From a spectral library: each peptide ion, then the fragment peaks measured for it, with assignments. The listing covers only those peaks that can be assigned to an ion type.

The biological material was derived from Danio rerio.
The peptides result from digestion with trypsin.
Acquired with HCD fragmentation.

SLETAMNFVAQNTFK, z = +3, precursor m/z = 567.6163
* 173.129;1000 (a2)
* 201.124;358 (b2)
* 294.182;108 (y2)
* 330.167;69 (b3)
* 395.230;94 (y3)
* 484.241;160 (b5-H2O)
* 502.252;73 (b5)
* 509.273;179 (y4)
* 615.284;57 (b6-H2O)
* 637.329;184 (y5)
* 708.369;972 (y6)
* 729.331;58 (b7-H2O)
* 807.435;357 (y7)
* 894.405;66 (b8)
* 954.512;59 (y8)
Probability correct: 99%

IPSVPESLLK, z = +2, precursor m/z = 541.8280
* 129.103;48 (y1-H2O)
* 130.087;40 (y1-NH3)
* 147.113;92 (y1)
* 157.098;89 (internal PS-CO)
* 167.082;158 (internal PS-H2O)
* 183.150;106 (a2)
* 185.093;245 (internal PS)
* 211.145;79 (b2)
* 227.104;36 (internal PE)
* 260.198;47 (y2)
* 266.151;198 (internal PSV-H2O)
* 280.166;38 (b3-H2O)
* 284.161;118 (internal PSV)
* 296.125;22 (internal PES-H2O)
* 298.177;54 (b3)
* 314.136;50 (internal PES)
* 343.709;50 (y6 2+)
* 369.251;34 (a4)
* 373.281;19 (y3)
* 379.235;27 (b4-H2O)
* 381.214;14 (internal PSVP)
* 393.244;14 (y7 2+)
* 397.245;19 (b4)
* 427.220;90 (internal PESL)
* 460.314;81 (y4)
* 485.286;427 (y9 2+)
* 510.257;12 (internal PSVPE)
* 589.357;25 (y5)
* 597.287;16 (internal PSVPES)
* 668.400;23 (y6-H2O)
* 682.375;14 (a7)
* 686.410;1000 (y6)
* 692.363;29 (b7-H2O)
* 710.374;29 (b7)
* 785.479;184 (y7)
* 795.463;15 (a8)
* 805.447;24 (b8-H2O)
* 823.458;23 (b8)
* 854.499;25 (y8-H2O)
* 872.511;418 (y8)
* 969.564;203 (y9)
Probability correct: 99%

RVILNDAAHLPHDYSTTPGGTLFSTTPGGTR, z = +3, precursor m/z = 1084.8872
* 235.119;220 (internal PH)
* 350.147;202 (internal PHD)
* 487.263;201 (y5)
* 495.779;333 (b9 2+)
* 513.210;73 (internal PHDY)
* 552.321;117 (b10 2+)
* 588.311;67 (y6)
* 669.377;81 (b12 2+)
* 669.878;101 (b12 2+ isotope)
* 711.416;294 (b6)
* 726.890;288 (b13 2+)
* 727.392;332 (b13 2+ isotope)
* 776.391;125 (y8)
* 808.421;113 (b14 2+)
* 808.924;159 (b14 2+ isotope)
* 842.934;70 (b15-H2O 2+)
* 843.435;101 (b15-H2O 2+ isotope)
* 853.492;285 (b8)
* 893.455;76 (b16-H2O 2+)
* 893.958;108 (b16-NH3 2+)
* 923.461;126 (y9)
* 943.982;142 (b17-H2O 2+)
* 944.482;247 (b17-NH3 2+)
* 952.986;81 (b17 2+)
* 953.488;127 (b17 2+ isotope)
* 962.554;69 (a9)
* 990.550;328 (b9)
* 1036.541;66 (y10)
* 1067.008;66 (y21-NH3 2+)
* 1075.511;197 (y21 2+)
* 1075.641;353 (a10)
* 1076.015;450 (y21 2+ isotope)
* 1079.218;166 (parent-NH3 3+)
* 1103.634;970 (b10)
* 1251.637;84 (y13)
* 1348.688;1000 (y14)
* 1449.736;148 (y15)
* 1450.737;175 (y15 isotope)
* 1550.783;155 (y16)
* 1637.817;178 (y17)
* 1638.819;205 (y17 isotope)
* 1800.879;159 (y18)
* 1801.882;253 (y18 isotope)
* 1915.909;123 (y19)
* 1916.911;185 (y19 isotope)
* 2150.024;103 (y21)
* 2151.022;224 (y21 isotope)
Probability correct: 99%